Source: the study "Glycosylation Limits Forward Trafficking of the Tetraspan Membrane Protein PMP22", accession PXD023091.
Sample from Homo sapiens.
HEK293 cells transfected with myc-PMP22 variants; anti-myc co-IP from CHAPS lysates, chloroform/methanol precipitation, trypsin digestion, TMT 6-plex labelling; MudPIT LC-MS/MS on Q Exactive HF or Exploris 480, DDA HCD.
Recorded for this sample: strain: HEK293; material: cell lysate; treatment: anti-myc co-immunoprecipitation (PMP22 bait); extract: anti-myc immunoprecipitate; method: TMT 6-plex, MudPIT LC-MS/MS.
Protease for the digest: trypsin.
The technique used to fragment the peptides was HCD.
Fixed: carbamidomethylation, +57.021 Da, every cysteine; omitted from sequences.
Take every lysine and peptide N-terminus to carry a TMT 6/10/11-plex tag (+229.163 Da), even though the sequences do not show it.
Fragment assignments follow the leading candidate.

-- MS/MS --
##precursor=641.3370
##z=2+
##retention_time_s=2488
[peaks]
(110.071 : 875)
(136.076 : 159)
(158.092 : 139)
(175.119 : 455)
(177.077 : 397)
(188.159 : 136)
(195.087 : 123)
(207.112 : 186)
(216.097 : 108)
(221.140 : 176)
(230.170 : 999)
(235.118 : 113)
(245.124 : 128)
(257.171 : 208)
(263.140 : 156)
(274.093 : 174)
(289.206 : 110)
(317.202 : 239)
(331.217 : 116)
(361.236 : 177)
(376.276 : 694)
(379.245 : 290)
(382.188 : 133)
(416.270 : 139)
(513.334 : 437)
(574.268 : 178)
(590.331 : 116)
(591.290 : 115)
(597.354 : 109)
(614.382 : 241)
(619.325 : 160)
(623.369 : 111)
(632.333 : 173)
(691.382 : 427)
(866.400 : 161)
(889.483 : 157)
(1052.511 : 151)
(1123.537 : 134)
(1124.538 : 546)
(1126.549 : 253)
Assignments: y1 +R 175.119 | y5 591.290 | y8 +SST 866.400 | b1 +S 317.202 | b2 +V 416.270 | b4 +SS 590.331 | b5 +T 691.382 | b7 +PT 889.483 | y1-NH3 158.092 | y2-NH3 245.124 | y5-NH3 574.268 | a1 289.206 | precursor-H2O²⁺ 632.333 | intact tag 230.170
Best hit: SVSSTPTMSR
Assignment confidence: confident
Modified residues: only the fixed ones
Elemental formula: C49[13C]4H93N14[15N]O19S
Calculated mass: 1280.6597 Da
Precursor mass error: -0.2 ppm
Explained intensity: 36%
Backbone bonds with an ion: 6 of 9
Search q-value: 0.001
Protein: TATA element modulatory factor (TMF1, P82094)
Observed mass: 1280.659 Da
Termini: one end was not made by the enzyme
Order not shown by the fragments: P6-T7, M8-S9